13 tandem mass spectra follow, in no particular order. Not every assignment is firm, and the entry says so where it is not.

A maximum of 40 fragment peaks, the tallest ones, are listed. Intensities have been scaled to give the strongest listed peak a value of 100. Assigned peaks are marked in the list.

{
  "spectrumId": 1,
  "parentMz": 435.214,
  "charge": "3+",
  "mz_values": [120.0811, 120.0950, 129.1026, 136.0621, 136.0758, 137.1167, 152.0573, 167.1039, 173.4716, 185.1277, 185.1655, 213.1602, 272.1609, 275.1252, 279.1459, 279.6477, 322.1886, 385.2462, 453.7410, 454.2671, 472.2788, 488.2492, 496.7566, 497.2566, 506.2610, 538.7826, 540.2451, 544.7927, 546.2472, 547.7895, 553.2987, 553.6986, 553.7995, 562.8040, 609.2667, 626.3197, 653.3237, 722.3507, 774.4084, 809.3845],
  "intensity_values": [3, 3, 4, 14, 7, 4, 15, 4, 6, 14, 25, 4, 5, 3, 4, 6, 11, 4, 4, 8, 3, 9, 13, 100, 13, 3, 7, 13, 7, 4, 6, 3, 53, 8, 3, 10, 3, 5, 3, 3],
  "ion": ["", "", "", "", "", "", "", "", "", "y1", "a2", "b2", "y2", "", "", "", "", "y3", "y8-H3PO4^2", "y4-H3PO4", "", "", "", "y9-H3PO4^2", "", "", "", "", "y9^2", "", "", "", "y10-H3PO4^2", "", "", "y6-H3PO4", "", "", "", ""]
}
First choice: VLSNR[Label:13C(6)15N(4)]GDS[Phospho]LSR[Label:13C(6)15N(4)] (90%); else VLS[Phospho]NR[Label:13C(6)15N(4)]GDSLSR[Label:13C(6)15N(4)] (5%)

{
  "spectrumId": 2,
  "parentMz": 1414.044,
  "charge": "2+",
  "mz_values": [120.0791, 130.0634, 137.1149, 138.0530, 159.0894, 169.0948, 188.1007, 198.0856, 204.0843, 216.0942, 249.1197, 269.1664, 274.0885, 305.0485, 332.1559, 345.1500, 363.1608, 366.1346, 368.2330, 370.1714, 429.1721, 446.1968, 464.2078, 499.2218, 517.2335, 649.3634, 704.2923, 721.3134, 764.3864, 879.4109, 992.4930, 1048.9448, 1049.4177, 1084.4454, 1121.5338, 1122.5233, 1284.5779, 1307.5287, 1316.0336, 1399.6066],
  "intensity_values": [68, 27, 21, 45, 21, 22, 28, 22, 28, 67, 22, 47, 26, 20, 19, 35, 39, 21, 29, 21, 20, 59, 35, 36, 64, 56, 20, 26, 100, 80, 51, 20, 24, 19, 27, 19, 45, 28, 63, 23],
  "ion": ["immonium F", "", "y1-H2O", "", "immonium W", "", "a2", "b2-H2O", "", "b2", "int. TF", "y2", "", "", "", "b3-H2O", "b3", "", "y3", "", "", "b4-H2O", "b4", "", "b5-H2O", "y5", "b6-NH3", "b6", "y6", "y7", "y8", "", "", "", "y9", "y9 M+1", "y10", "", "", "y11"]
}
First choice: NTFTAWS[Phospho]DEES[Phospho]DYEIDDR[Label:13C(6)15N(4)]DVNK[Label:13C(6)15N(2)] (98%)

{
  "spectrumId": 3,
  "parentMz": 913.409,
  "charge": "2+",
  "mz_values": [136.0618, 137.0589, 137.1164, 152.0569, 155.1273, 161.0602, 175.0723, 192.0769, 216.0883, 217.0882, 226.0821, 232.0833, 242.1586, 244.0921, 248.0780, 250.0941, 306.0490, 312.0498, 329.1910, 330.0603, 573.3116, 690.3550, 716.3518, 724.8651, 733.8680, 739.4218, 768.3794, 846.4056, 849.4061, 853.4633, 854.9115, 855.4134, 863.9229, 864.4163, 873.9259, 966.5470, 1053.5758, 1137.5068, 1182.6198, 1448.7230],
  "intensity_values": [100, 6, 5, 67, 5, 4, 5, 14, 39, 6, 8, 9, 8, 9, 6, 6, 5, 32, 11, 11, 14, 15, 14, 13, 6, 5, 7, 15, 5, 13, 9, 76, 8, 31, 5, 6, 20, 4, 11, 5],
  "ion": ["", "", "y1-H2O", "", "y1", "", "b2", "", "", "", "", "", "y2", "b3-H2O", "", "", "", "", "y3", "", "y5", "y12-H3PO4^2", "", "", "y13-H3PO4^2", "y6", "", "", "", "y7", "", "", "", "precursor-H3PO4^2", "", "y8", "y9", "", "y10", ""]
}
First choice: SSSSS[Phospho]QESLNR[Label:13C(6)15N(4)]PFSSK[Label:13C(6)15N(2)] (90%); else SSSS[Phospho]SQESLNR[Label:13C(6)15N(4)]PFSSK[Label:13C(6)15N(2)] (5%)

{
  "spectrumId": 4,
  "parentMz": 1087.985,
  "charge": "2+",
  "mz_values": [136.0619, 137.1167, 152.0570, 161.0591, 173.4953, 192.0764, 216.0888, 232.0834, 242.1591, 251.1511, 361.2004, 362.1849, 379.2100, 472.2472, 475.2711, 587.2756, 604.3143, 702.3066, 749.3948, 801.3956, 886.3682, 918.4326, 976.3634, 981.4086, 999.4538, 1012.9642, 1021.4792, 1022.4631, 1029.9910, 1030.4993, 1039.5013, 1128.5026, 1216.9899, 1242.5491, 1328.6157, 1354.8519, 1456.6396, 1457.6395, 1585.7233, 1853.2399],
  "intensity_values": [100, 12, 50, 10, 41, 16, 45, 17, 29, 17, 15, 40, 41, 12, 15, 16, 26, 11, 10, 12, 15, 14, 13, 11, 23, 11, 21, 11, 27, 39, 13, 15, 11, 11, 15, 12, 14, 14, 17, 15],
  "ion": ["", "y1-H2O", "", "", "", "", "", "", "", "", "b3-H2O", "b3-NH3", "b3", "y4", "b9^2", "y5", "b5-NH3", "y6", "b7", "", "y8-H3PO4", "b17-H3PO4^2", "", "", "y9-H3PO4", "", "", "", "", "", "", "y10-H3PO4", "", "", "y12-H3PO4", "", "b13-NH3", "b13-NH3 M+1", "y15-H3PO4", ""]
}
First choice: QLHLEGASLELS[Phospho]DDDTESK[Label:13C(6)15N(2)] (90%); else QLHLEGAS[Phospho]LELSDDDTESK[Label:13C(6)15N(2)] (5%)

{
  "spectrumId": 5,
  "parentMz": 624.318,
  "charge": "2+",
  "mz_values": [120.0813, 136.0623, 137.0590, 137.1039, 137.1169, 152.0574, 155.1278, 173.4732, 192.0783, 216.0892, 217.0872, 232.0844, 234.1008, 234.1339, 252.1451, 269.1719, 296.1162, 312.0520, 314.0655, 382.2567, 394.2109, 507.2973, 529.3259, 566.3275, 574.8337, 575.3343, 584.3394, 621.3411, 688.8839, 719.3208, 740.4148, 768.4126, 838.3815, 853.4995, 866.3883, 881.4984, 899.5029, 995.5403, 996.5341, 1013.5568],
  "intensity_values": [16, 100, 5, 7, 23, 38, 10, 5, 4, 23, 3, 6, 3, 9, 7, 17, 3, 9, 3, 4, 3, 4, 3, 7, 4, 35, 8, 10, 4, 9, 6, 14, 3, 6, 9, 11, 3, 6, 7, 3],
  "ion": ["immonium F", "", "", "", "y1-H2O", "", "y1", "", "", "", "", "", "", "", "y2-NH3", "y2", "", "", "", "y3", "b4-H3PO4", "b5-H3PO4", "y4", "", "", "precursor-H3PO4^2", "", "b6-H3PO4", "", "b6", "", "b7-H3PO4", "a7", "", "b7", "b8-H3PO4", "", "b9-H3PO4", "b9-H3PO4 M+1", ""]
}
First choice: R[Label:13C(6)15N(4)]ASS[Phospho]LNFLNK[Label:13C(6)15N(2)] (60%); else R[Label:13C(6)15N(4)]AS[Phospho]SLNFLNK[Label:13C(6)15N(2)] (40%)

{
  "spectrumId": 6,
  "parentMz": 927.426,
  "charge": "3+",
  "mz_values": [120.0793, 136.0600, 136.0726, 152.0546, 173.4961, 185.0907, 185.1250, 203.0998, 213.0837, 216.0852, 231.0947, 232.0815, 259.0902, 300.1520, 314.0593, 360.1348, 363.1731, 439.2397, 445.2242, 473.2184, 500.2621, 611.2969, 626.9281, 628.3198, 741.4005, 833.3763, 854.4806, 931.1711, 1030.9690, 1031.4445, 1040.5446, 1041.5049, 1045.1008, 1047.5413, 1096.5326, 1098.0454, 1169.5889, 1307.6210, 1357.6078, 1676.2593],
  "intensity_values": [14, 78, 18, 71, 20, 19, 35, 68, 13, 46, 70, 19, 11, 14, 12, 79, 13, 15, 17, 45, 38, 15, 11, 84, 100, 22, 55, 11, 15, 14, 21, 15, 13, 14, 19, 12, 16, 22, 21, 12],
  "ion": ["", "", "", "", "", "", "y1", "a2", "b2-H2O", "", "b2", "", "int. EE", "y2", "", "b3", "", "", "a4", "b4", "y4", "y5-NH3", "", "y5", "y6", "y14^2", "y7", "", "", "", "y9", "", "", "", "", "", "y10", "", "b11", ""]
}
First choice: TEELIES[Phospho]PK[Label:13C(6)15N(2)]LESS[Phospho]EGEIIQTVDR[Label:13C(6)15N(4)] (55%); else TEELIES[Phospho]PK[Label:13C(6)15N(2)]LES[Phospho]SEGEIIQTVDR[Label:13C(6)15N(4)] (35%); else TEELIESPK[Label:13C(6)15N(2)]LES[Phospho]S[Phospho]EGEIIQTVDR[Label:13C(6)15N(4)] (5%)

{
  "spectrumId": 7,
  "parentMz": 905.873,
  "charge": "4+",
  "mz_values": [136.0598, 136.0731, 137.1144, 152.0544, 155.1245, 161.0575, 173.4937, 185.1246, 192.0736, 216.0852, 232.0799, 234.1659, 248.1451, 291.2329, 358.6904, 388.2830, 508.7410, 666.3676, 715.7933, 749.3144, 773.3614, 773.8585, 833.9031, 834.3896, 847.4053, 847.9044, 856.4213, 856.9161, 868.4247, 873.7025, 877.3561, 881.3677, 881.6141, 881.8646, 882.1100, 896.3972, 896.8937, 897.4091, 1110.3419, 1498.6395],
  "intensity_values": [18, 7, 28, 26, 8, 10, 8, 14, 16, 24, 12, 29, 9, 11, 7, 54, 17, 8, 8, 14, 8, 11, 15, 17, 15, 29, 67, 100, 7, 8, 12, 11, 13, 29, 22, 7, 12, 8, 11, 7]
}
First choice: no reliable match

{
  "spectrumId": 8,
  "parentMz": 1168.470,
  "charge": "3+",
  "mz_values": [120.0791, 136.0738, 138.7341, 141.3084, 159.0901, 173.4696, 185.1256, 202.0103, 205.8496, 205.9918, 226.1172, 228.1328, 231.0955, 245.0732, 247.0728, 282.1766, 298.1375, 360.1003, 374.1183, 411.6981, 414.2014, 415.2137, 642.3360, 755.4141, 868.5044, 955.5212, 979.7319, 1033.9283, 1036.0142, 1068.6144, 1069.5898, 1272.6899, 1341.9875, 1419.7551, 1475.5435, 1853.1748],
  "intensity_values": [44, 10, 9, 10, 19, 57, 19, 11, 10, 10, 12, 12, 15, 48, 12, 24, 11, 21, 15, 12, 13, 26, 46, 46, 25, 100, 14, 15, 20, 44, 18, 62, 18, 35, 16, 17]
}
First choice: not identified

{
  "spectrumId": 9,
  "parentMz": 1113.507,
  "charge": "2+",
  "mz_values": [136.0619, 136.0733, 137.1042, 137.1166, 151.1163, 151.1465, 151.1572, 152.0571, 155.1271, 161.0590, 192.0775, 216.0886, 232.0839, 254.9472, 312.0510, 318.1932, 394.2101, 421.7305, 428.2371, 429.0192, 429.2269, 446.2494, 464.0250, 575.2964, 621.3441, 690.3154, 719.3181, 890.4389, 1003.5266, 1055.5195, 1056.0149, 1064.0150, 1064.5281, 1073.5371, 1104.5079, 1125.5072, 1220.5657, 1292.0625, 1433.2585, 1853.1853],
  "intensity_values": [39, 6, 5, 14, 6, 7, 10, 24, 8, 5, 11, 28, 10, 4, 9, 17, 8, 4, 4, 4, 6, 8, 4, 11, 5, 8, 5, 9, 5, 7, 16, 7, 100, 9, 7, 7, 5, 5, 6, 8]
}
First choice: no peptide assigned

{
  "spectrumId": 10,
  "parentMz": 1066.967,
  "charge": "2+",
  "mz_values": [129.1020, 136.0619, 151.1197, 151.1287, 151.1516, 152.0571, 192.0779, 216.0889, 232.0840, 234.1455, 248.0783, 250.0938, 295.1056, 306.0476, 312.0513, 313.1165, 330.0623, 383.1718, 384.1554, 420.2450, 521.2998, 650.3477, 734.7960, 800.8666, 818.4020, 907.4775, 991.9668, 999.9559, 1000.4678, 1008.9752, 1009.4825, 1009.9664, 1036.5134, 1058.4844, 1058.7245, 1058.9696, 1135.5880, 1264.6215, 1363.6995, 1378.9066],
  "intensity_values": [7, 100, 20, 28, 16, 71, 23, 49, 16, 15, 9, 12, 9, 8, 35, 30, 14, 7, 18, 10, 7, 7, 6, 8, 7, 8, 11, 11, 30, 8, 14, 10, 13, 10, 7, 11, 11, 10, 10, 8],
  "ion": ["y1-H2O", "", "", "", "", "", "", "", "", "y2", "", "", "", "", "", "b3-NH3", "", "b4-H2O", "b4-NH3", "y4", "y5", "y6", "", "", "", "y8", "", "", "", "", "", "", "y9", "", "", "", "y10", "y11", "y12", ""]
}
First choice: QSNASS[Phospho]DVEVEEKETSVSK (65%); else QSNAS[Phospho]SDVEVEEKETSVSK (30%)

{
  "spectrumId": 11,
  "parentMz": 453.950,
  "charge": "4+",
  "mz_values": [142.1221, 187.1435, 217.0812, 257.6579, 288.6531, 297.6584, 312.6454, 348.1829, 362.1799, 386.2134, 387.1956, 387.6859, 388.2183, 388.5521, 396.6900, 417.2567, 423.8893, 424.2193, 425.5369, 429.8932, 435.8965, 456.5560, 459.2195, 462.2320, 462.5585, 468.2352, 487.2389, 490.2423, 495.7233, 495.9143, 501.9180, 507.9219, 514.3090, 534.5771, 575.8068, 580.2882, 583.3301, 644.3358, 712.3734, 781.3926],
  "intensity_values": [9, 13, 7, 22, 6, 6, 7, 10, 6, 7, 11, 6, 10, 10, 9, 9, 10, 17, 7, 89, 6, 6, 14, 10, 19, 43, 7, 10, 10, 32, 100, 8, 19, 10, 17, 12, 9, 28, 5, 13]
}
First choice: unknown

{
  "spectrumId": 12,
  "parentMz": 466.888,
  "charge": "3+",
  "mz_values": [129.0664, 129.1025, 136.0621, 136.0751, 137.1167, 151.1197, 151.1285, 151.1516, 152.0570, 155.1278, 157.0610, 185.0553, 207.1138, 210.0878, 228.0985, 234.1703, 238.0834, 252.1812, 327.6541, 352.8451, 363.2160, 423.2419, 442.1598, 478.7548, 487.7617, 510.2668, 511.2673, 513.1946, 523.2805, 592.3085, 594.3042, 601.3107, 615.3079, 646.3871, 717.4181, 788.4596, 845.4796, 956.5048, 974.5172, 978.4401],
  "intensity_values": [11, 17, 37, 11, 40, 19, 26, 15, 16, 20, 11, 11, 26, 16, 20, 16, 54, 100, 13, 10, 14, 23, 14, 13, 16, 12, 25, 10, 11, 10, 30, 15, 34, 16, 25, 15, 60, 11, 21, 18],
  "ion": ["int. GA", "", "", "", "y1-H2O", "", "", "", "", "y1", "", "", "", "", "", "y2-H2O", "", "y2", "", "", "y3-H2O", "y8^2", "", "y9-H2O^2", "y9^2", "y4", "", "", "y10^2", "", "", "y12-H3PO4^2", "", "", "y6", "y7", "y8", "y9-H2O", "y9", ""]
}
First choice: VS[Phospho]SAEGAAK[Label:13C(6)15N(2)]EEPK[Label:13C(6)15N(2)] (85%); else VSS[Phospho]AEGAAK[Label:13C(6)15N(2)]EEPK[Label:13C(6)15N(2)] (15%)

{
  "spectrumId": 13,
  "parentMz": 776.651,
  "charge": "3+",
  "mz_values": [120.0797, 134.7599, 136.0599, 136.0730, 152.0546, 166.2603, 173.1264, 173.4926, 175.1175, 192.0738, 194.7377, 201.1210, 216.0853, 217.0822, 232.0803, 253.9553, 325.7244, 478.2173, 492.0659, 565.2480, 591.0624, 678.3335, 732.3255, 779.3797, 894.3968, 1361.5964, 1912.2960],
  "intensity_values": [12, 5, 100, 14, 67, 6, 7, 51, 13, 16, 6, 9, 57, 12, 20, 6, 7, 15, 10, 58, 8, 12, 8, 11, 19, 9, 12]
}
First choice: no confident match

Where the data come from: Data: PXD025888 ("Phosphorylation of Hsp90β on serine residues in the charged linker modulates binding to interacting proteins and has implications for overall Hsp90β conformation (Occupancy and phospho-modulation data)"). Origin (species): Homo sapiens. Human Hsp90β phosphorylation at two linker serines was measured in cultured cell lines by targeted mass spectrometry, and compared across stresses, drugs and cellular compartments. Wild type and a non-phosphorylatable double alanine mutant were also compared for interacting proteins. Spectra from Orbitrap Fusion.